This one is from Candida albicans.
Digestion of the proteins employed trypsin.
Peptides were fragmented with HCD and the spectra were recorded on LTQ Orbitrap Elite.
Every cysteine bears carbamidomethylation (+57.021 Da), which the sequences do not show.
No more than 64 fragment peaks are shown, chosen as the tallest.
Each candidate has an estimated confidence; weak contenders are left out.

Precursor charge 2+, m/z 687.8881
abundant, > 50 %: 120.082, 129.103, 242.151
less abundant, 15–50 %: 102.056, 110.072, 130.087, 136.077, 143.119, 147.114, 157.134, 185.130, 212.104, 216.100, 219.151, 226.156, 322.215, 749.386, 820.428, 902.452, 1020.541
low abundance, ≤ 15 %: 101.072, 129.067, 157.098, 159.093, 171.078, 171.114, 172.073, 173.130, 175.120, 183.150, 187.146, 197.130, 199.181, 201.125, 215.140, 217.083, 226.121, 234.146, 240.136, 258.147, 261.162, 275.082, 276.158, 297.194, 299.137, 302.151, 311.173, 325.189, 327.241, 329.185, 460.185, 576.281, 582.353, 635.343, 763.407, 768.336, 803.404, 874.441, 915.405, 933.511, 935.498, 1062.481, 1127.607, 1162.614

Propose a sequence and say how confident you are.
LAGLSLAGGPYVEK
ID confidence: 0.99

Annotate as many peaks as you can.
* 147.114 = y1 +K
* 276.158 = y2 +E
* 635.343 = y5 +PYV
* 749.386 = y7 +GG
* 820.428 = y8 +A
* 933.511 = y9 +L
* 1020.541 = y10 +S
* 185.130 = b2 +LA
* 242.151 = b3 +G
* 129.103 = y1-H2O
* 130.087 = y1-NH3
* 258.147 = y2-H2O
* 803.404 = y8-NH3
* 157.134 = a2
* 212.104 = int GGP
* 329.185 = int AGLS
* 102.056 = E immonium
* 136.077 = Y immonium

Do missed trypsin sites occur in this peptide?
Count: 0.

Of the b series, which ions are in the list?
b2 and b3.

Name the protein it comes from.
Mso1p (MSO1, Q5A3M2), residues 22 to 35.

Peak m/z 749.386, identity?
The identity of the m/z 749.386 peak is y7: the last 7 residues (GGPYVEK), charge 1+.